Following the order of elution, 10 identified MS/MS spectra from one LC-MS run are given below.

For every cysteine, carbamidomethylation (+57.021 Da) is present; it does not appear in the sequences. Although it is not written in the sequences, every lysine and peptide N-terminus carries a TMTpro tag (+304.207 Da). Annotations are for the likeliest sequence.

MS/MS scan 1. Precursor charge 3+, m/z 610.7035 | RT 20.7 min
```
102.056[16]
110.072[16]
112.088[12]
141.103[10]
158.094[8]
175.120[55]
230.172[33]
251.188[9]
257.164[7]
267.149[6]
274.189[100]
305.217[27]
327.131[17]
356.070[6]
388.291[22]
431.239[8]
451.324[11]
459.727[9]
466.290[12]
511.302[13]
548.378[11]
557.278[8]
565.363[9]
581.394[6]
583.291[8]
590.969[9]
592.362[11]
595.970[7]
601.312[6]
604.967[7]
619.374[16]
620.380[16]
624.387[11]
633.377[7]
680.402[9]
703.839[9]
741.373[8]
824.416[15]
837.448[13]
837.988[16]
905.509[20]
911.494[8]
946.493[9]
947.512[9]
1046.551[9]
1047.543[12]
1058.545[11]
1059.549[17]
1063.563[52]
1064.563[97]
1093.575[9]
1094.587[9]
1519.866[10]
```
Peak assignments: 305.22 cleaved tag | 451.32 y1 | 565.36 y2 | 633.38 b6^2+ | 680.40 y3 | 905.51 y5 | 1093.58 y7 | 1094.59 y7 13C
Sequences that fit: {"KSTPQDNK": 0.90}
Intensity explained: 12%

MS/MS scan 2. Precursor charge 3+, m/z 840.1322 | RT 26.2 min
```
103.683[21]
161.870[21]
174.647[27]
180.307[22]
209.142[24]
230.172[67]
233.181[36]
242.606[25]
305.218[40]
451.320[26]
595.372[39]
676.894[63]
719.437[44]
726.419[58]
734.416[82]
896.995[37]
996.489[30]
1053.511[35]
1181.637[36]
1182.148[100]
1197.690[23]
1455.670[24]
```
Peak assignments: 451.32 y1 | 595.37 y3 | 676.89 b7^2+ | 726.42 y4 | 734.42 b4 | 897.00 b11^2+ | 1053.51 y7
Sequences that fit: {"TRGDKGEIPDDMGSK": 0.90}
Intensity explained: 39%

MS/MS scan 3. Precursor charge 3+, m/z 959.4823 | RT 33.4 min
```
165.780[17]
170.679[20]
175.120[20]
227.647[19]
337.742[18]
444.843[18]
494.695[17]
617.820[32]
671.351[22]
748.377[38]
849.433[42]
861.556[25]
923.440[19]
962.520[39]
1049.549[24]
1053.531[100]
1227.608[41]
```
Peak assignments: 175.12 y1 | 671.35 y6 | 748.38 b4 | 849.43 b5 | 962.52 b6 | 1049.55 b7 | 1053.53 y10 | 1227.61 y12
Sequences that fit: {"QAEDTISNASSQLSSPPTSPQSSPR": 0.90}
Intensity explained: 64%

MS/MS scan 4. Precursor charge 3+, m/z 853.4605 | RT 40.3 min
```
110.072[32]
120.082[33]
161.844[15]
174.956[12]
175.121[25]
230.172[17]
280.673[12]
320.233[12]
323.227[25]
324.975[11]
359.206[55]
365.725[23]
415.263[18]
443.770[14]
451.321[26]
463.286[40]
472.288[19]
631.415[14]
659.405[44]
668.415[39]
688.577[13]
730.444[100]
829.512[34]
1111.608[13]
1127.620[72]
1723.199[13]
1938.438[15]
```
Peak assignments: 120.08 F immonium | 175.12 y1 | 359.21 y3 | 463.29 b2 | 472.29 y4 | 631.42 a4 | 659.41 b4 | 668.42 y6 | 730.44 b5 | 829.51 b6 | 1127.62 y10
Sequences that fit: {"ASPVAVGSSGAGADPSFQPVLPSR": 0.90}
Intensity explained: 64%

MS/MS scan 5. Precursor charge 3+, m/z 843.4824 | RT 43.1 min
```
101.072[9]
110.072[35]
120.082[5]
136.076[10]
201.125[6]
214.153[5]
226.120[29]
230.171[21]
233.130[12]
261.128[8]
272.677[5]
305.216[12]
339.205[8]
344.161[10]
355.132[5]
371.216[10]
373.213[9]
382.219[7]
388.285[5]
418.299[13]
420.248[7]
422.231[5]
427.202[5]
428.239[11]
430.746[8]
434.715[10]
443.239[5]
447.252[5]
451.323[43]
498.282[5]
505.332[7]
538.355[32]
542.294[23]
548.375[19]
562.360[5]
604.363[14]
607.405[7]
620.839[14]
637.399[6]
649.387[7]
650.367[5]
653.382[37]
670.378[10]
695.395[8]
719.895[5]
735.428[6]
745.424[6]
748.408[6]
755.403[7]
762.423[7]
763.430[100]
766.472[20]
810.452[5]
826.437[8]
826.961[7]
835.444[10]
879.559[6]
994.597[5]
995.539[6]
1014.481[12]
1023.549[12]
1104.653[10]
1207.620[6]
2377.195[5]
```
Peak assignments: 101.07 Q immonium | 136.08 Y immonium | 305.22 cleaved tag | 339.21 int PQI | 418.30 b1 | 451.32 y1 | 505.33 b2 | 538.36 y2 | 562.36 b3 | 649.39 b4 | 745.42 b5-H2O | 763.43 b5 | 1023.55 b7
Sequences that fit: {"LSGSNPYTTVTPQIINSK": 0.90}
Intensity explained: 34%

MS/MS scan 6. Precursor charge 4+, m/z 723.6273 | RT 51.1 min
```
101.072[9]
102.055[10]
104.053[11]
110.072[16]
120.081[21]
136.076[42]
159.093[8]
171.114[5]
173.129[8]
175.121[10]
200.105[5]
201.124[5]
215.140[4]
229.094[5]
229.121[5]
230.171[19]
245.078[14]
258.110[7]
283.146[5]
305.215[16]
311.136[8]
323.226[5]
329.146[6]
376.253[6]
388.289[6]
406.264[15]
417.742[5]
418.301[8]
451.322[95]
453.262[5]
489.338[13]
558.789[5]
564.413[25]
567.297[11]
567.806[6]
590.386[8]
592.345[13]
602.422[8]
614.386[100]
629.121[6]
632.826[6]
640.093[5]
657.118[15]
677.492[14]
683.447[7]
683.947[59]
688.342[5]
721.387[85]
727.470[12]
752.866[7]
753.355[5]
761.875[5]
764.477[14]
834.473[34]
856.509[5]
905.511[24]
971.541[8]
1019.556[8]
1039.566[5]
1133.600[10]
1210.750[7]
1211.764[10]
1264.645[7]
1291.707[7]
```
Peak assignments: 101.07 Q immonium | 102.06 E immonium | 104.05 M immonium | 136.08 Y immonium | 159.09 W immonium | 173.13 int SI-CO | 200.11 int AQ | 201.12 int SI | 229.09 int NN | 229.12 int ID | 245.08 int DE | 258.11 int QE | 305.22 cleaved tag | 311.14 int QEA-H2O | 329.15 int QEA | 406.26 b1 | 451.32 y1 | 592.35 b2 | 614.39 y2 | 721.39 b3 | 727.47 y3 | 834.47 b4 | 856.51 y4 | 905.51 b5 | 971.54 y5 | 1019.56 b6 | 1133.60 b7 | 1264.65 b8
Sequences that fit: {"TWELANNMQEAQSIDEIYK": 0.99}
Intensity explained: 61%

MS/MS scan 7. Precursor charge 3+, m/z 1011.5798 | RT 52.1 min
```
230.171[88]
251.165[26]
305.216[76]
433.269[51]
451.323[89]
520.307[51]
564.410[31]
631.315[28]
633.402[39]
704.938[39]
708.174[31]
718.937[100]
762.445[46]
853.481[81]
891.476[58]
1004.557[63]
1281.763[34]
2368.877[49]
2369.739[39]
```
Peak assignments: 305.22 cleaved tag | 433.27 b1 | 451.32 y1 | 520.31 b2 | 564.41 y2 | 631.32 int PIYEQ | 718.94 b7^2+ | 762.45 b4 | 853.48 y4 | 891.48 b5 | 1004.56 b6
Sequences that fit: {"QSLEELKPIYEQICEIK": 0.99}
Intensity explained: 66%

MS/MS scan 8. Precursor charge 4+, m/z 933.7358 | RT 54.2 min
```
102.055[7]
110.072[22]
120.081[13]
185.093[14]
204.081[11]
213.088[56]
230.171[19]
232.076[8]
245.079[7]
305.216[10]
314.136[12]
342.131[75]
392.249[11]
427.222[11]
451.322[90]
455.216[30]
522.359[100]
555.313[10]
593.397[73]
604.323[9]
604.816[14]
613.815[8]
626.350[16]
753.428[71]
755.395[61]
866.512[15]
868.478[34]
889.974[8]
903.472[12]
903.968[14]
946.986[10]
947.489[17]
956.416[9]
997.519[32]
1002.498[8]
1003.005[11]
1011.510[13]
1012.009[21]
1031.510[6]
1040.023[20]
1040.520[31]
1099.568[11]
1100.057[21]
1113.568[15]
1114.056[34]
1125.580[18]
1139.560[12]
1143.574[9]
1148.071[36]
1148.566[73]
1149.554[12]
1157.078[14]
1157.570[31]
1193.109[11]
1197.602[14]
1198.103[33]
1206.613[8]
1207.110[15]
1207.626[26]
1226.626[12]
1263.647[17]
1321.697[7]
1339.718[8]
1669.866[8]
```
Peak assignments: 102.06 E immonium | 110.07 H immonium | 120.08 F immonium | 185.09 int PD-CO | 204.08 int CA-CO | 213.09 int PD | 232.08 int CA | 245.08 int DE | 305.22 cleaved tag | 342.13 int PDE | 392.25 b1 | 451.32 y1 | 455.22 int LPDE | 522.36 y2 | 555.31 b2 | 593.40 y3 | 604.32 y8^2+ | 626.35 b3 | 753.43 y4 | 755.40 b4 | 866.51 y5 | 868.48 b5 | 903.47 b13^2+ | 903.97 b13^2+ 13C | 946.99 b14^2+ | 947.49 b14^2+ 13C | 997.52 b6 | 1002.50 b15-H2O^2+ | 1003.01 b15-NH3^2+ | 1011.51 b15^2+ | 1012.01 b15^2+ 13C | 1031.51 b16-NH3^2+ | 1040.02 b16^2+ | 1040.52 b16^2+ 13C | 1125.58 b7 | 1148.07 b18-H2O^2+ | 1148.57 b18-NH3^2+ | 1157.08 b18^2+ | 1157.57 b18^2+ 13C | 1197.60 b19-H2O^2+ | 1198.10 b19-NH3^2+ | 1206.61 b19^2+ | 1207.11 b19^2+ 13C | 1207.63 y8 | 1226.63 b8 | 1321.70 b9-H2O | 1339.72 b9
Sequences that fit: {"SYAEIEQTITLDHSEGFSVLPDELCAAK": 0.99}
Intensity explained: 84%

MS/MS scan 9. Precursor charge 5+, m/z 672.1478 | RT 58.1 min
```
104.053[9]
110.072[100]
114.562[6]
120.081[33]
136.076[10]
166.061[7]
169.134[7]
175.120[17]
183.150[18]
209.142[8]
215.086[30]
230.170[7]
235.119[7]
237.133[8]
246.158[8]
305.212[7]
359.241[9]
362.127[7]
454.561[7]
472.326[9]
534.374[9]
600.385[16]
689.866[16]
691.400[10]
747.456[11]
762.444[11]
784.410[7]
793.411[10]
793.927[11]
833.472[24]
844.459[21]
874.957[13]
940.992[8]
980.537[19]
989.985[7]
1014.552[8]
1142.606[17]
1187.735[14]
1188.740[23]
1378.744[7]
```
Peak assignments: 104.05 M immonium | 110.07 H immonium | 120.08 F immonium | 136.08 Y immonium | 175.12 y1 | 209.14 int VH-CO | 235.12 int HP | 237.13 int VH | 246.16 y2 | 359.24 y3 | 472.33 y4 | 600.39 y5 | 689.87 y11^2+ | 691.40 b4 | 747.46 y6 | 762.44 b5 | 784.41 b12-H2O^2+ | 793.41 b12^2+ | 833.47 b6 | 874.96 b13^2+ | 980.54 b7 | 989.99 b15^2+ | 1142.61 y9 | 1378.74 y11
Sequences that fit: {"VGTEAAFHPIEEYMVHVEEHFQLLAR": 0.99}
Intensity explained: 67%

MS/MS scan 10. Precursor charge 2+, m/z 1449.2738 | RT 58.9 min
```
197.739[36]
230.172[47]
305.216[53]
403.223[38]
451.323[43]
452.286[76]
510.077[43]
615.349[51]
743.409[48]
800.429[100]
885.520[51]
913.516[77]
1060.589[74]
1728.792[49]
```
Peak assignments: 305.22 cleaved tag | 451.32 y1 | 452.29 b1 | 615.35 b2 | 743.41 b3 | 800.43 b4 | 885.52 a5 | 913.52 b5 | 1060.59 b6
Sequences that fit: {"FYQGIFVSPFLTETGEYYK": 0.90}
Intensity explained: 73%

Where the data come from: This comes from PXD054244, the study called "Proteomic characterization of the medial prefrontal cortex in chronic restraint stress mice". Source organism: Mus musculus. Sample conditions: material: medial prefrontal cortex. Protease: trypsin. These spectra were measured on Orbitrap Fusion Lumos.